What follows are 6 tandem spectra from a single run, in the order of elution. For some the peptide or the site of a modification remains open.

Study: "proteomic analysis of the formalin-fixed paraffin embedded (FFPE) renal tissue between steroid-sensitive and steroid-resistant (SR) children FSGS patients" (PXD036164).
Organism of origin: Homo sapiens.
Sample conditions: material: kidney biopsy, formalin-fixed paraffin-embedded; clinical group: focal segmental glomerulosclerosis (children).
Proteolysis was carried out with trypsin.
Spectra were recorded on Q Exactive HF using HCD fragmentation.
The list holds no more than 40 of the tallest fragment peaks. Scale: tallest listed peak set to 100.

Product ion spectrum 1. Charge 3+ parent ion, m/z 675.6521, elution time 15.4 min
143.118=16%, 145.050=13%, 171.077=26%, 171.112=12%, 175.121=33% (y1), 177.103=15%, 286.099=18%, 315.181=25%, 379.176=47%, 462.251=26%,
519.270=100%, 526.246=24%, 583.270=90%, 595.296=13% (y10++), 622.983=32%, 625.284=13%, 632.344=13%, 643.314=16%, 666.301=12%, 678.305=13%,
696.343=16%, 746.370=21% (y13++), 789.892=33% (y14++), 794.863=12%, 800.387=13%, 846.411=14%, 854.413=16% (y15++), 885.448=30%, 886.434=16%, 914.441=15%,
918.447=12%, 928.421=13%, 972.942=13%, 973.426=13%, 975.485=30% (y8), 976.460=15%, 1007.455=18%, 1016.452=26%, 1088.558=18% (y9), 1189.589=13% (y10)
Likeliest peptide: ESTESSNTTIEDEDVK(me)AR (unlikely); or ESTESSNTTIE(me)DEDVKAR (unlikely); or ESTESSNTTIEDE(me)DVKAR (unlikely)

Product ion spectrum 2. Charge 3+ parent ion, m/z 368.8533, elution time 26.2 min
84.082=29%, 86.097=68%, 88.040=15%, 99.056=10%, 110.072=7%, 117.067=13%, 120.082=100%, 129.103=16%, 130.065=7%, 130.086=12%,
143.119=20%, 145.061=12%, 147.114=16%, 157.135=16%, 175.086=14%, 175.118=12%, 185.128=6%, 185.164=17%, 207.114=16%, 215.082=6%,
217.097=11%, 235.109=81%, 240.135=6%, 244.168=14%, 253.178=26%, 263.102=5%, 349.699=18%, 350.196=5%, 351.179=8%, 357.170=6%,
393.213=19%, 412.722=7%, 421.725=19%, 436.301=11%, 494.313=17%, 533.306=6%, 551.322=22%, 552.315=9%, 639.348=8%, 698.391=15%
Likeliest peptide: no peptide assigned

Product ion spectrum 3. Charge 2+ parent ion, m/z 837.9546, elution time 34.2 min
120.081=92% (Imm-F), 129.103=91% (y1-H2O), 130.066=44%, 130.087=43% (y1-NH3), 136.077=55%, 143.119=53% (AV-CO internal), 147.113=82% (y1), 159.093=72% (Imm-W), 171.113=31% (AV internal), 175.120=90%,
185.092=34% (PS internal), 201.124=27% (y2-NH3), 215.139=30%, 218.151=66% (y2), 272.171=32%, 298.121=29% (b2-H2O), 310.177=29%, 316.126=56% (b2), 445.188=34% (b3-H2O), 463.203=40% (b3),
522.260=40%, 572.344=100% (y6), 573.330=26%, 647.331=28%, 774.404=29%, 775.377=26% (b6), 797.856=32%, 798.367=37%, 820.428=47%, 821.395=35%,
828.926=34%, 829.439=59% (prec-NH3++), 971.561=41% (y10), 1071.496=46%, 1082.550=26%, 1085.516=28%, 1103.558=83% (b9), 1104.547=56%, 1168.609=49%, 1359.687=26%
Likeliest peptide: EWFLQAAK(me)DPSAVAK (likely); or EWFLQAAKD(me)PSAVAK (unlikely)
Protein: Glucose-6-phosphate isomerase (GPI, P06744)
Protein's organism: Homo sapiens

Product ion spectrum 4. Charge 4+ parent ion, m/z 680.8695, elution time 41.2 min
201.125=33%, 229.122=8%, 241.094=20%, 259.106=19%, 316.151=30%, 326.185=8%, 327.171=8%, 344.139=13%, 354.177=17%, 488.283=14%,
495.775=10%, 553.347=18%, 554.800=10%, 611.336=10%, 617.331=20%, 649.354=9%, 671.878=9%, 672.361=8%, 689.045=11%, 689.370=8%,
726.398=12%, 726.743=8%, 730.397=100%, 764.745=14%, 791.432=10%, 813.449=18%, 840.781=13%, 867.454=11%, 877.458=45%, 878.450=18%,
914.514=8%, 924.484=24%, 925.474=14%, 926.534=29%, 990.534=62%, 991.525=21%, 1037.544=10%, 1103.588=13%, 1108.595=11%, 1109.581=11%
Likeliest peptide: not identified

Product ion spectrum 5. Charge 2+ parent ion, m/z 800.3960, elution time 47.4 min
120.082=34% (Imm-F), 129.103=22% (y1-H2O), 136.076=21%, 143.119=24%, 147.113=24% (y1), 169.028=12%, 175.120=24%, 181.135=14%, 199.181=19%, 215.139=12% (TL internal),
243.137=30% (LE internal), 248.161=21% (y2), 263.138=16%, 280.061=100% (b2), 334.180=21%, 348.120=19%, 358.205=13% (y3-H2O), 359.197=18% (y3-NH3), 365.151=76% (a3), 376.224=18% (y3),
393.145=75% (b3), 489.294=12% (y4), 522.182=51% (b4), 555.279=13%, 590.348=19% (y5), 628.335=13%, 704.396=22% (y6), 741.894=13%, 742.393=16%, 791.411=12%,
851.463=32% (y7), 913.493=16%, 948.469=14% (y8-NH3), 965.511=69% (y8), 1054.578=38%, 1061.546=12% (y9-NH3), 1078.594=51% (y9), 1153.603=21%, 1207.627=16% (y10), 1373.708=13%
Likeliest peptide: C(triox)QLEINFNTLQTK (probable)
Theoretical neutral mass: 1598.7610 Da

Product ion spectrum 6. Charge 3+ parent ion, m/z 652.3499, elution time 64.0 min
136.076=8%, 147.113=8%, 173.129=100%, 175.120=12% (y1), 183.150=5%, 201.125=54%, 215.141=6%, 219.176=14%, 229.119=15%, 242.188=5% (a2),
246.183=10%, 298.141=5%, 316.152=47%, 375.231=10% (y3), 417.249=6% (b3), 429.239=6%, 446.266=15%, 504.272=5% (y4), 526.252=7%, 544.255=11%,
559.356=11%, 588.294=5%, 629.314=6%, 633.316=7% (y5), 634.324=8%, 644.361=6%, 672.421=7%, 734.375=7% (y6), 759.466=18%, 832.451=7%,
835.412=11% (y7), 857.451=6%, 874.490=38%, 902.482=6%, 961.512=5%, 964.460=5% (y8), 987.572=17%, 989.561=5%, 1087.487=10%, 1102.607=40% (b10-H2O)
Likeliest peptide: K(fo)LFIGGLSFETTEESLR (likely); or (fo)-KLFIGGLSFETTEESLR (unlikely)
Protein: Heterogeneous nuclear ribonucleoproteins A2/B1 (HNRNPA2B1, P22626)
Protein's organism: Homo sapiens